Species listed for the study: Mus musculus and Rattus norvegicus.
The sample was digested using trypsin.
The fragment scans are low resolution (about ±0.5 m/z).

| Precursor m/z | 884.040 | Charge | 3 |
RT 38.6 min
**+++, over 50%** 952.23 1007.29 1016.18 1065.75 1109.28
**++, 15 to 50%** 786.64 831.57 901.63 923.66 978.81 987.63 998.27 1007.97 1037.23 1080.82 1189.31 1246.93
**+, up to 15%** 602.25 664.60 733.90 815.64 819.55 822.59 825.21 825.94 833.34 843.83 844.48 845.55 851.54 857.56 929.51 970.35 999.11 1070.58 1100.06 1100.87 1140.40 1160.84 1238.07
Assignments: 970.35 y7; 664.60 y10++ +NAD(cam); 786.64 y12++ +ED; 843.83 y13++ +D; 901.63 y14++ +D; 952.23 y15++ +T; 1016.18 y16++ +Q; 1065.75 y17++ +V; 1109.28 y18++ +S; 1189.31 y19++ +C(cam); 1246.93 y20++ +D; 998.27 b17++; 1160.84 b20++ +QPV; 1100.06 y18-H2O++; 602.25 b6-H2O
Candidates:
1. SADC(cam)SVQTDDEDNAD(cam)WEQPVRR	less likely
2. SADC(cam)SVQTDDEDNADWE(cam)QPVRR	less likely
3. SADC(cam)SVQTDDE(cam)DNADWEQPVRR	less likely
4. SADC(cam)SVQTDDED(cam)NADWEQPVRR	less likely
Measured neutral mass: 2649.098 Da